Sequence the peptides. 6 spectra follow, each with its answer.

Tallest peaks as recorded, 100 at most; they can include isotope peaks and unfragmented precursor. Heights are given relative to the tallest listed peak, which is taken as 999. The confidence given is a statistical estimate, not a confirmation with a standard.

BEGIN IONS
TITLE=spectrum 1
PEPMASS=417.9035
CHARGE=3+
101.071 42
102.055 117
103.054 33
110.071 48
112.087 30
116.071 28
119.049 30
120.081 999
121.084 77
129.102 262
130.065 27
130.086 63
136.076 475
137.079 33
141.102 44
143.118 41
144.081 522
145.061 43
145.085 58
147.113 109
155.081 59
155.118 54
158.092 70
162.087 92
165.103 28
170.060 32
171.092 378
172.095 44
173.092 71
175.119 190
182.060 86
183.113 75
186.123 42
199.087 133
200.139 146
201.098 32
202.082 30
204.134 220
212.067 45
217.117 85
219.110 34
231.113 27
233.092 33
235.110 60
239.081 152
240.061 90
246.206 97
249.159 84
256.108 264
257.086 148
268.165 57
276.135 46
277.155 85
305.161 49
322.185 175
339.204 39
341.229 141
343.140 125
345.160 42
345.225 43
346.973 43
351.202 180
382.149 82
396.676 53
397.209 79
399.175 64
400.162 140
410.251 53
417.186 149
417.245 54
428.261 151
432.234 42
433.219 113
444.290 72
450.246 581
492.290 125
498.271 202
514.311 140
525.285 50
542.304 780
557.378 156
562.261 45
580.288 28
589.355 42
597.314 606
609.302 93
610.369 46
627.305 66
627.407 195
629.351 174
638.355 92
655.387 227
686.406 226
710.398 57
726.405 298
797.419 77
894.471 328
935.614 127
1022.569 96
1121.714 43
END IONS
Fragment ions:
m/z 120.081: Imm-F
m/z 542.304: b_5
m/z 597.314: y_4
m/z 450.246: y_3
m/z 655.387: b_6
m/z 175.119: y_1
m/z 322.185: y_2
m/z 428.261: b_4
m/z 341.229: b_3
m/z 514.311: a_5
m/z 433.219: y_3-NH3
m/z 638.355: b_6-NH3
m/z 121.084: Imm-F isotope
m/z 158.092: y_1-NH3
m/z 710.398: y_5
m/z 410.251: b_4-H2O
m/z 305.161: y_2-NH3
m/z 101.071: Imm-Q
m/z 432.234: y_3-H2O
m/z 112.087: Imm-R-NH3
m/z 580.288: y_4-NH3
Ranking: {"RLASNLFQFR": "confident"}

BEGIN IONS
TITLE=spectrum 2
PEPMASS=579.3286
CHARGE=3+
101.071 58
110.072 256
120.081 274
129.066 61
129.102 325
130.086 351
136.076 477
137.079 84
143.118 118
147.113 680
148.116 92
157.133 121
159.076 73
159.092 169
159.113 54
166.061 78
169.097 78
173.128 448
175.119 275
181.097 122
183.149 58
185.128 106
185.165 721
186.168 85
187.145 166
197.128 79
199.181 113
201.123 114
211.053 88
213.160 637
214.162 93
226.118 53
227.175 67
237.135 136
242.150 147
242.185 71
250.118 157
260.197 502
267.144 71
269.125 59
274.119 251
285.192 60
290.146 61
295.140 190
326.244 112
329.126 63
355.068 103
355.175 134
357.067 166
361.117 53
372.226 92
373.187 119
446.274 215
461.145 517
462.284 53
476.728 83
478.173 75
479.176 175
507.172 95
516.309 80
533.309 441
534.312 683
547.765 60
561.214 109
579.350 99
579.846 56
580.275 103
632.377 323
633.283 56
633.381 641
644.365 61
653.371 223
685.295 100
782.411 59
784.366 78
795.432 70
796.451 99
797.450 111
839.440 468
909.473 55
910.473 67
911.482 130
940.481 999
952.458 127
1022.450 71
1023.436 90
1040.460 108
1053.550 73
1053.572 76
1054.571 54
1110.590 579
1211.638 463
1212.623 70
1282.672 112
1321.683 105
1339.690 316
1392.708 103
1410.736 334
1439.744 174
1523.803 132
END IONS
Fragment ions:
m/z 940.481: y_8
m/z 185.165: a_2
m/z 213.160: b_2
m/z 1110.590: y_10
m/z 839.440: y_7
m/z 1211.638: y_11
m/z 1410.736: y_14
m/z 1339.690: y_13
m/z 175.119: y_1
m/z 110.072: Imm-H
m/z 653.371: y_5
m/z 242.150: int LAG
m/z 1523.803: y_15
m/z 326.244: b_3
m/z 1282.672: y_12
m/z 1321.683: y_13-H2O
m/z 1392.708: y_14-H2O
m/z 214.162: b_2 isotope
m/z 186.168: a_2 isotope
m/z 516.309: y_4
m/z 1053.572: y_9
m/z 290.146: y_2
m/z 782.411: y_6
m/z 1054.571: y_9 isotope
Ranking: {"VLLAGATGLTGEHLLDR": "confident"}

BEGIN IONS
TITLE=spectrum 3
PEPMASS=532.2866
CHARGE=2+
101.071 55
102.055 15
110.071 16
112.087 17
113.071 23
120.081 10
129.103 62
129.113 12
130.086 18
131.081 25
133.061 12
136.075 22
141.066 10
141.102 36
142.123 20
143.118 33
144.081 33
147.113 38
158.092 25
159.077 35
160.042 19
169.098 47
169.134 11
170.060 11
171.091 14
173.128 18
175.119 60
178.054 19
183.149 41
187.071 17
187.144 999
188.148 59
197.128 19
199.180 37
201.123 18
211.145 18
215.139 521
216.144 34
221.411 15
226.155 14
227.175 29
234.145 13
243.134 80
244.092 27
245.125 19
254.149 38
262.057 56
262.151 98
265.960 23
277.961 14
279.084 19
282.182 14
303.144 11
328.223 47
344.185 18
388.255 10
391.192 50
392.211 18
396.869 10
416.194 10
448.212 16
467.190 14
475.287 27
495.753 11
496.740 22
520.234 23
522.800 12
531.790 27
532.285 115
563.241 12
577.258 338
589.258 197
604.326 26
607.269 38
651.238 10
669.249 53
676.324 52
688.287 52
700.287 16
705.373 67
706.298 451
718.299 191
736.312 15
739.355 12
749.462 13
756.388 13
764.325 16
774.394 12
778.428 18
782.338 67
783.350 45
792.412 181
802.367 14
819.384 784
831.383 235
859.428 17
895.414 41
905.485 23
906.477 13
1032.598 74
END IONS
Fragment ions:
m/z 792.412: y_8
m/z 532.285: precursor++
m/z 705.373: y_7
m/z 129.103: y_1-H2O
m/z 676.324: b_7
m/z 254.149: b_3-H2O
m/z 147.113: y_1
m/z 159.077: b_2
m/z 475.287: y_5
m/z 604.326: y_6
m/z 131.081: a_2
m/z 905.485: y_9
m/z 344.185: y_7-H2O++
m/z 130.086: y_1-NH3
m/z 102.055: Imm-E
m/z 774.394: y_8-H2O
m/z 141.066: b_2-H2O
m/z 388.255: y_4
Ranking: {"GTLSTESGALK": "probable"}

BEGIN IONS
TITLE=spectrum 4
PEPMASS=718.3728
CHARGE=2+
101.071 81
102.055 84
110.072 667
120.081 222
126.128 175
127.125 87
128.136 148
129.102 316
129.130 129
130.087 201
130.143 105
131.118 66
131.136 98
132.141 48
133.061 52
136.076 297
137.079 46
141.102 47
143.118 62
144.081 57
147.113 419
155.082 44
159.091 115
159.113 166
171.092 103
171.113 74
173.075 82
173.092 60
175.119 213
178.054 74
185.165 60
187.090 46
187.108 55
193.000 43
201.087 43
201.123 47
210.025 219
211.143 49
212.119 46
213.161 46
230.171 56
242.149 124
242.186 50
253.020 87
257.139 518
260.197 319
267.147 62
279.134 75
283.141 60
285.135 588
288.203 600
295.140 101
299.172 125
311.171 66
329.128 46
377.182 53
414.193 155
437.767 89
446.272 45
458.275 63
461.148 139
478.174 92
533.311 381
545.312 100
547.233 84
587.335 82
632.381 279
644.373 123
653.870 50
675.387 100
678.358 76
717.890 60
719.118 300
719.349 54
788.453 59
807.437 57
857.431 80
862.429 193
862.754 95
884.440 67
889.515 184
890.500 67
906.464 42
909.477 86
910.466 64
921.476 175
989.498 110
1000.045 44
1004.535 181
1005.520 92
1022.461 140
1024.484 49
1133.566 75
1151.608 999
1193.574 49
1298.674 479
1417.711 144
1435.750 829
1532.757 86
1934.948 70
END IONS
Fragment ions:
m/z 1151.608: y_11
m/z 110.072: Imm-H
m/z 285.135: b_2
m/z 257.139: a_2
m/z 1298.674: y_12
m/z 120.081: Imm-F
m/z 175.119: y_1
m/z 889.515: y_9
m/z 1004.535: y_10
m/z 414.193: b_3-H2O
m/z 675.387: y_7
m/z 547.233: b_4
m/z 1133.566: b_10
m/z 788.453: y_8
Ranking: {"HFFDTLSLATGAR": "confident"}

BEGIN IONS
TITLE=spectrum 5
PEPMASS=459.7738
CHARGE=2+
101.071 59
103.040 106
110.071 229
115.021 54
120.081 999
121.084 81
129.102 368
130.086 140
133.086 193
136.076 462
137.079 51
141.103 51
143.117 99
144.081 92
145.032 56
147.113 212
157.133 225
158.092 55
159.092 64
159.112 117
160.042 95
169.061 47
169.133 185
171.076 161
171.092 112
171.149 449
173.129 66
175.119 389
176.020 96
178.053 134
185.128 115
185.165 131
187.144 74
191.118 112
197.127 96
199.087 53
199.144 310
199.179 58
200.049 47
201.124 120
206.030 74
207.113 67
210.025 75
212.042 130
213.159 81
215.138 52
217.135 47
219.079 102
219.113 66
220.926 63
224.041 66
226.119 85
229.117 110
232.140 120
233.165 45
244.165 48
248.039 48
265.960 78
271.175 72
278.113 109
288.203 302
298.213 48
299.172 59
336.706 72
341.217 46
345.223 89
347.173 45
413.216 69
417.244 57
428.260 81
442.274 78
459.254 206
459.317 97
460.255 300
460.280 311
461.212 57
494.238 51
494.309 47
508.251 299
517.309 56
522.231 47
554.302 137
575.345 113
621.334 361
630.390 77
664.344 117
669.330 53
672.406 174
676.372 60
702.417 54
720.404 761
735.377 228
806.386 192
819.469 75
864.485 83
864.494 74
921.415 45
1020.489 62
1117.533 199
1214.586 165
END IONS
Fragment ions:
m/z 120.081: Imm-F
m/z 720.404: y_6
m/z 171.149: a_2
m/z 175.119: y_1
m/z 621.334: y_5
m/z 199.144: b_2
m/z 508.251: y_4
m/z 232.140: y_2
m/z 121.084: Imm-F isotope
m/z 819.469: y_7
m/z 158.092: y_1-NH3
m/z 298.213: b_3
Ranking: {"VVVLFEGR": "confident"}

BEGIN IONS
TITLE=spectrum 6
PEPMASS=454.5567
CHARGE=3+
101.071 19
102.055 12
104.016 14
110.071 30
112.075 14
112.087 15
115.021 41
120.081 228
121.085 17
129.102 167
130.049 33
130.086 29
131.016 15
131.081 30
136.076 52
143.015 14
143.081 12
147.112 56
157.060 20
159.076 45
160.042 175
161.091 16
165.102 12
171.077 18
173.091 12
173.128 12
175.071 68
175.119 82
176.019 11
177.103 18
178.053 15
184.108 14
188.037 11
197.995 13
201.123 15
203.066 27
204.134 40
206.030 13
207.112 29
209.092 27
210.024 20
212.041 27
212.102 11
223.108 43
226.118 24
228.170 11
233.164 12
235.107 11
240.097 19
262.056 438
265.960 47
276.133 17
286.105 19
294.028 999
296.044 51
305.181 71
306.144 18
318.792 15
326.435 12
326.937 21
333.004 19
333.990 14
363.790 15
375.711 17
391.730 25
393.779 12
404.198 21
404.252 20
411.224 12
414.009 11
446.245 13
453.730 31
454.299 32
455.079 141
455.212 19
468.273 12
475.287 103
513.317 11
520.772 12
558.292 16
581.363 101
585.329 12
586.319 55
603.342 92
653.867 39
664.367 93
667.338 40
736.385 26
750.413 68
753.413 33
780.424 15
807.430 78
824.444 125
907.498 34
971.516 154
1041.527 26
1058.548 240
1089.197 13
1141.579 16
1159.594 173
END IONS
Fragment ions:
m/z 1058.548: y_9
m/z 120.081: Imm-F
m/z 1159.594: y_10
m/z 971.516: y_8
m/z 824.444: y_7
m/z 581.363: y_4
m/z 175.119: y_1
m/z 175.071: a_2
m/z 753.413: y_6
m/z 110.071: Imm-H
m/z 203.066: b_2
m/z 1041.527: y_9-NH3
m/z 736.385: y_6-NH3
m/z 286.105: b_3-H2O
m/z 306.144: int SFA
m/z 121.085: Imm-F isotope
m/z 276.133: int FAG
m/z 1141.579: y_10-H2O
m/z 112.087: Imm-R-NH3
m/z 520.772: y_9-H2O++
m/z 468.273: y_3
Ranking: {"DSTSFAGDLHRR": "confident"}

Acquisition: Cleavage enzyme: trypsin. Fragment peaks have been charge-reduced to 1+ wherever their charge could be determined.